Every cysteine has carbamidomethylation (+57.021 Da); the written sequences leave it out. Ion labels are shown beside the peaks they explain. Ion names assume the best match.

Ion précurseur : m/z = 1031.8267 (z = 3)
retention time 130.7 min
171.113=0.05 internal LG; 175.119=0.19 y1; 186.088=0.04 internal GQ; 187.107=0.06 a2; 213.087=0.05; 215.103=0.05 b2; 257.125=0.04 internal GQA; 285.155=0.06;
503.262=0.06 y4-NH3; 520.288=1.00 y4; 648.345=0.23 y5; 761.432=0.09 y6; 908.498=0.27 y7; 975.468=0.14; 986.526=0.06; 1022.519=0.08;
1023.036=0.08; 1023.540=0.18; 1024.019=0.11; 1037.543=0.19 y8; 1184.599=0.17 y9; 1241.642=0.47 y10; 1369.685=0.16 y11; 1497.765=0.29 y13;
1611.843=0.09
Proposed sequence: VDEGQAEYAYGSNVLGAQGFEFLQPTFR
Match confidence: high, 90%
PTMs: none | Molecular formula: C140H201N35O45 | Monoisotopic mass: 3092.4516 Da | Explained intensity: 80% | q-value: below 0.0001 | Protein: Adenylate/guanylate cyclase (SPOA0207, Q5LL22) | Protein positions: 934-961 | Precursor neutral mass: 3092.458 Da | Residues whose order the peaks leave open: V1-D2, E3-L15, G16-A17, P25-F27

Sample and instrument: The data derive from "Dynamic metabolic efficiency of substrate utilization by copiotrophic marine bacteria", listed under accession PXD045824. Species listed for the study: Alteromonas macleodii and Ruegeria pomeroyi DSS-3. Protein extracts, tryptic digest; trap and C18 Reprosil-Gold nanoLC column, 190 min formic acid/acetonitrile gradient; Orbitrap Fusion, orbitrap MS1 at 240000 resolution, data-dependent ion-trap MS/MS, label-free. Experimental condition: strain: DSS-3; material: cells; medium: acetate. Proteolysis was carried out with trypsin. For these measurements the instrument was Orbitrap Fusion.